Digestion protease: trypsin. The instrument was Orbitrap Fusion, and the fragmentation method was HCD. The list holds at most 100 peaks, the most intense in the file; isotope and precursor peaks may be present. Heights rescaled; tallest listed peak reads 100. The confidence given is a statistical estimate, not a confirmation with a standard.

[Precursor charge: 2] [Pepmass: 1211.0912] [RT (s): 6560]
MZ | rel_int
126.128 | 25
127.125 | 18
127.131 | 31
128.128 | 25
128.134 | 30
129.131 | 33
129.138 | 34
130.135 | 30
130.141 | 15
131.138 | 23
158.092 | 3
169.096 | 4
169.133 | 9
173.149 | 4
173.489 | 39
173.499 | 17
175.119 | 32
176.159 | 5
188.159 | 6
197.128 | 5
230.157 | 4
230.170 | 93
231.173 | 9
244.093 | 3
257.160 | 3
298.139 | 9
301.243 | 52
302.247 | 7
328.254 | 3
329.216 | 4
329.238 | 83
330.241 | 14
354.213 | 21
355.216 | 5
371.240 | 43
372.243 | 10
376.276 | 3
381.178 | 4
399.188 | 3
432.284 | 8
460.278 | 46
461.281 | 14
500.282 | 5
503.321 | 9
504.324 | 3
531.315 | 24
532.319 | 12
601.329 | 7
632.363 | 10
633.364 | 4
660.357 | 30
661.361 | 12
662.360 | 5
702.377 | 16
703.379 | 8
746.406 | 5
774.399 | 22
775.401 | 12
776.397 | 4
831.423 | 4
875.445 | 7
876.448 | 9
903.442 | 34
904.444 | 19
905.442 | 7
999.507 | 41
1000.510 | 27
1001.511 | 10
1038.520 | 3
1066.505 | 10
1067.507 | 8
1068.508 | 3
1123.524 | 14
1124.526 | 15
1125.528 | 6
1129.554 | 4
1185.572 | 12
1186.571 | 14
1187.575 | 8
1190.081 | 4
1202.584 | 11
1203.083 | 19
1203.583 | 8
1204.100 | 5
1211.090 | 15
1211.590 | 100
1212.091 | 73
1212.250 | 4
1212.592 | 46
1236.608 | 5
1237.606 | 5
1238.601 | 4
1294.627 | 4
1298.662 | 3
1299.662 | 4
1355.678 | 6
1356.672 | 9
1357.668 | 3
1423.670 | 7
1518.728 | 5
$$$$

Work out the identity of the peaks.
175.119 → y1 +R
371.240 → y3 +PV
500.282 → y4 +E
601.329 → y5 +T
702.377 → y6 +T
831.423 → y7 +E
999.507 → y9 +PA
1185.572 → y11 +GE
1298.662 → y12 +I
1355.678 → y13 +G
1518.728 → y14 +Y
329.238 → b1 +(tmt)-V
460.278 → b2 +M
531.315 → b3 +A
660.357 → b4 +E
774.399 → b5 +N
903.442 → b6 +E
1066.505 → b7 +Y
1123.524 → b8 +G
1236.608 → b9 +I
158.092 → y1-NH3
257.160 → y2-NH3
354.213 → y3-NH3
301.243 → a1
432.284 → a2
503.321 → a3
632.363 → a4
746.406 → a5
875.445 → a6
1202.584 → prec-NH3^2
1211.090 → prec^2
169.096 → int(PA)
169.133 → int(PV-CO)
197.128 → int(PV)
244.093 → int(EN)
298.139 → int(EPA)
399.188 → int(PAET)
230.170 → cleaved tag
126.128 → tag reporter
127.125 → tag reporter
127.131 → tag reporter
128.128 → tag reporter
128.134 → tag reporter
129.131 → tag reporter
129.138 → tag reporter
130.135 → tag reporter
130.141 → tag reporter
131.138 → tag reporter
231.173 → cleaved tag M+1
302.247 → a1 M+1
330.241 → b1 M+1
355.216 → y3-NH3 M+1
372.243 → y3 M+1
461.281 → b2 M+1
504.324 → a3 M+1
532.319 → b3 M+1
633.364 → a4 M+1
661.361 → b4 M+1
662.360 → b4 M+2
703.379 → y6 M+1
775.401 → b5 M+1
776.397 → b5 M+2
904.444 → b6 M+1
905.442 → b6 M+2
1000.510 → y9 M+1
1001.511 → y9 M+2
1067.507 → b7 M+1
1068.508 → b7 M+2
1124.526 → b8 M+1
1125.528 → b8 M+2
1186.571 → y11 M+1
1187.575 → y11 M+2
1203.083 → prec-NH3^2 M+1
1203.583 → prec-NH3^2 M+2
1237.606 → b9 M+1
1238.601 → b9 M+2
1299.662 → y12 M+1
1356.672 → y13 M+1
1357.668 → y13 M+2

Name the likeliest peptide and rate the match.
#1 (tmt)-VMAENEYGIGEPAETTEPVR (confident)